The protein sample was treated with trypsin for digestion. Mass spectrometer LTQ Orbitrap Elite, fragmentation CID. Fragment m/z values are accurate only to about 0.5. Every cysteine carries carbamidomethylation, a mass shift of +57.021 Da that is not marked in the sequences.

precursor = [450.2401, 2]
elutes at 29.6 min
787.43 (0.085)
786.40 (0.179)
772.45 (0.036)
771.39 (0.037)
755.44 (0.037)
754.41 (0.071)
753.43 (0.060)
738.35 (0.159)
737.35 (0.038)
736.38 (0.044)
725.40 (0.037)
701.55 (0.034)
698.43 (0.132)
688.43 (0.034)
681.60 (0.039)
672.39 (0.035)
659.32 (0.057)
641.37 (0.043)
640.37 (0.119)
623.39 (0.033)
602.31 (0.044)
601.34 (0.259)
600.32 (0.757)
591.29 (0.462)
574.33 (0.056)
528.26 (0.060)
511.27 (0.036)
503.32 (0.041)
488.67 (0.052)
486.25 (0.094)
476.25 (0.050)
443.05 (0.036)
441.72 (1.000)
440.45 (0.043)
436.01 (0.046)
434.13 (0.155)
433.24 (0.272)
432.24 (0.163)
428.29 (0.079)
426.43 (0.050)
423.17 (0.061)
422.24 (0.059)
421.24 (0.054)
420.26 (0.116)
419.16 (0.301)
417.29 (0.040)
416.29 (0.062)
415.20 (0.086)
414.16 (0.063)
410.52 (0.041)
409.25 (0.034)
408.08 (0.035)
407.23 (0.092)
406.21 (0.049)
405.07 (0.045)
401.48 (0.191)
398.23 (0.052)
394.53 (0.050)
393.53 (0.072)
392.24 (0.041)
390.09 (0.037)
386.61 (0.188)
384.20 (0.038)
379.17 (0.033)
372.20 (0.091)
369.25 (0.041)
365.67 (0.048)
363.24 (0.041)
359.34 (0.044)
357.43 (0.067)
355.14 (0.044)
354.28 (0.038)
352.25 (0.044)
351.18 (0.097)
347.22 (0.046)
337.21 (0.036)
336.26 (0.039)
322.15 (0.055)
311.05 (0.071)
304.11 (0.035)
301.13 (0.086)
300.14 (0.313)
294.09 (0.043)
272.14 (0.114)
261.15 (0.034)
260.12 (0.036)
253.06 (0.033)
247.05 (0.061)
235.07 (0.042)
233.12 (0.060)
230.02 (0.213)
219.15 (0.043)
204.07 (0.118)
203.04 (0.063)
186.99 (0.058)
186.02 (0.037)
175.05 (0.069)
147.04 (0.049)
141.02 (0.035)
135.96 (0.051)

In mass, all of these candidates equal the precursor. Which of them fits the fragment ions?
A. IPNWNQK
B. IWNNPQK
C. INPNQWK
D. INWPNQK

B
Matched b and y fragment ions: 5 for A, 11 for B, 6 for C and 9 for D.

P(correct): 90%
Labelled peaks: 147.04 y1; 372.20 y3; 486.25 y4; 600.32 y5; 786.40 y6; 300.14 b2; 414.16 b3; 528.26 b4; 753.43 b6; 355.14 y3-NH3; 272.14 a2; 601.34 y5 iso1; 787.43 y6 iso1